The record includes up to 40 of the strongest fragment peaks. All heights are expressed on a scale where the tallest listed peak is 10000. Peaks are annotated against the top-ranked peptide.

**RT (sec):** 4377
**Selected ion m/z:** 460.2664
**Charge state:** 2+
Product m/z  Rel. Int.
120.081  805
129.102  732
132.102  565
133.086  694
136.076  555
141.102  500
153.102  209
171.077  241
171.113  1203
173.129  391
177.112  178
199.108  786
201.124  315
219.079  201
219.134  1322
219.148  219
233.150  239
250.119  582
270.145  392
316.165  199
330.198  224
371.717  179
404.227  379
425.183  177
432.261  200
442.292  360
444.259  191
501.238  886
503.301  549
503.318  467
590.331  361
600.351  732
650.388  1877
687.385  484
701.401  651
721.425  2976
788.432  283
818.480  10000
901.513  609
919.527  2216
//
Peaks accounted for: {"132.10": "y(1) +L", "219.13": "y(2) +S", "503.32": "y(5) +KGV", "650.39": "y(6) +F", "721.43": "y(7) +A", "818.48": "y(8) +P", "199.11": "b(2) +TP", "270.15": "b(3) +A", "701.40": "b(7)", "788.43": "b(8) +S", "201.12": "y(2)-H2O", "171.11": "a(2)", "919.53": "precursor", "316.17": "internal-PAF", "404.23": "internal-AFKG", "432.26": "internal-FKGV", "444.26": "internal-PAFK", "600.35": "internal-PAFKGV", "120.08": "imm(F)"}
Peptide call: TPAFKGVSL
ID confidence: 99%
Alternatives: none in contention
Formula: C43H70N10O12 | Theoretical neutral mass: 918.5175 Da | Mass error: +0.8 ppm | Bond coverage: 6 of 8 | From protein: Bridge-like lipid transfer protein family member 1 (BLTP1, Q2LD37) | Protein positions: 2154-2162 | Species: Homo sapiens | Residues the ladder does not order: K5-V7

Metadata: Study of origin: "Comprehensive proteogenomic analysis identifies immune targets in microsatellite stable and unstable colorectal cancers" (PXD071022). Sample: Homo sapiens. Experimental condition: material: primary tumor tissue (colon); clinical group: colorectal adenocarcinoma; extract: HLA class I peptides (W6/32 immunoprecipitation). Digestion enzyme: none used. What were the spectra measured on? Orbitrap Ascend.